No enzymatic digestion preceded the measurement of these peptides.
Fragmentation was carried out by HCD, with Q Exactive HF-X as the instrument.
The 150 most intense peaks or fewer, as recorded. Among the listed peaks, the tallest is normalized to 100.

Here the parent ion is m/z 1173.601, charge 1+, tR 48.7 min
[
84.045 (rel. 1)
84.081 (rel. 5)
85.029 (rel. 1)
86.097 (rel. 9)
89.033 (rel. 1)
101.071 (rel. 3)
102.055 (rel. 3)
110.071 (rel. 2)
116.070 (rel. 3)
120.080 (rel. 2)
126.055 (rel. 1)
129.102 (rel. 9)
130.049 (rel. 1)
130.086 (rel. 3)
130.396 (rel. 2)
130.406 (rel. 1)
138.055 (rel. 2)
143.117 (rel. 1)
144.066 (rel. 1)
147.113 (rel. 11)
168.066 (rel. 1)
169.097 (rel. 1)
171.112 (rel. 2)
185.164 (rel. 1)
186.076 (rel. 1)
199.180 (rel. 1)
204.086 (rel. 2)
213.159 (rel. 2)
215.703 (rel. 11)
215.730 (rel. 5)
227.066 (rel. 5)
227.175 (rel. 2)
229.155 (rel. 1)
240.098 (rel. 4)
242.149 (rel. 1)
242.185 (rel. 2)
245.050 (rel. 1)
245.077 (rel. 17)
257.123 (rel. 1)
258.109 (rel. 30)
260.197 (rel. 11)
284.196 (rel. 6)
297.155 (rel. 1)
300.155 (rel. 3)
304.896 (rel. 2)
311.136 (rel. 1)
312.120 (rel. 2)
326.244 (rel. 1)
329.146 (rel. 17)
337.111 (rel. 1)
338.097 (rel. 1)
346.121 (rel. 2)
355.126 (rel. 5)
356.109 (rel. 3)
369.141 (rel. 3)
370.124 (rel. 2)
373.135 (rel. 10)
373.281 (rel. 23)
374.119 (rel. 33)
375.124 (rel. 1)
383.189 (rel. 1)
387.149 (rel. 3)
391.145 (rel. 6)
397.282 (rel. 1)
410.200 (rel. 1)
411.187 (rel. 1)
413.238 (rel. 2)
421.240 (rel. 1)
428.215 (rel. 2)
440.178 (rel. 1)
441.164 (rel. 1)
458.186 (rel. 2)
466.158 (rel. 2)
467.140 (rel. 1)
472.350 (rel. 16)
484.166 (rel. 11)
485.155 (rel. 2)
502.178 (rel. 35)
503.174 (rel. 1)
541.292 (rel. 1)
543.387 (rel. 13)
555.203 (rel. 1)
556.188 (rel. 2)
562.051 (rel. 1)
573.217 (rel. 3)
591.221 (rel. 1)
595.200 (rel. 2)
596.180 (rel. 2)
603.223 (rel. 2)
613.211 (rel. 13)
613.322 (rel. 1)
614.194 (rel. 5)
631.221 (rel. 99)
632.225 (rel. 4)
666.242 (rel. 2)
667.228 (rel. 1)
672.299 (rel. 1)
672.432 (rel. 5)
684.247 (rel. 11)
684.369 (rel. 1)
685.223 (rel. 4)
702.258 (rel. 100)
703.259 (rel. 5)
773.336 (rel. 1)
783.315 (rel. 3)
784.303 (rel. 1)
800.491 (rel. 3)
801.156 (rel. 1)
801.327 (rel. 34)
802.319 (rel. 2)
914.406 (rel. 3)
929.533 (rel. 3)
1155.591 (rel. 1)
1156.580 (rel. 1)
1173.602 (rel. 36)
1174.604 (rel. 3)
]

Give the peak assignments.
  147.113 y1 +K
  260.197 y2 +L
  373.281 y3 +L
  472.350 y4 +V
  543.387 y5 +A
  672.432 y6 +E
  800.491 y7 +Q
  929.533 y8 +E
  130.049 b1 +(ac)-S
  245.077 b2 +D
  374.119 b3 +E
  502.178 b4 +Q
  631.221 b5 +E
  702.258 b6 +A
  801.327 b7 +V
  914.406 b8 +L
  129.102 y1-H2O
  242.185 y2-H2O
  613.211 b5-H2O
  614.194 b5-NH3
  684.247 b6-H2O
  783.315 b7-H2O
  784.303 b7-NH3
  102.055 a1
  346.121 a3
  603.223 a5
  773.336 a7
  1155.591 precursor-H2O
  1156.580 precursor-NH3
  1173.602 precursor
  143.117 internal-AV-CO
  171.112 internal-AV
  185.164 internal-VL-CO
  199.180 internal-LL-CO
  213.159 internal-VL
  227.175 internal-LL
  240.098 internal-EQ-H2O
  258.109 internal-EQ
  284.196 internal-AVL
  300.155 internal-EAV
  311.136 internal-QEA-H2O
  326.244 internal-VLL
  329.146 internal-QEA
  355.126 internal-DEQ-H2O
  369.141 internal-EQE-H2O
  373.135 internal-DEQ
  387.149 internal-EQE
  397.282 internal-AVLL
  413.238 internal-EAVL
  428.215 internal-QEAV
  458.186 internal-EQEA
  84.045 imm(E-H2O)
  84.081 imm(K-NH3)
  86.097 imm(L/I)
  101.071 imm(Q)
  375.124 b3 iso1
  632.225 b5 iso1
  703.259 b6 iso1
  1174.604 precursor iso1

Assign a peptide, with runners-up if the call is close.
(ac)-SDEQEAVLLK
Probability correct: 0.99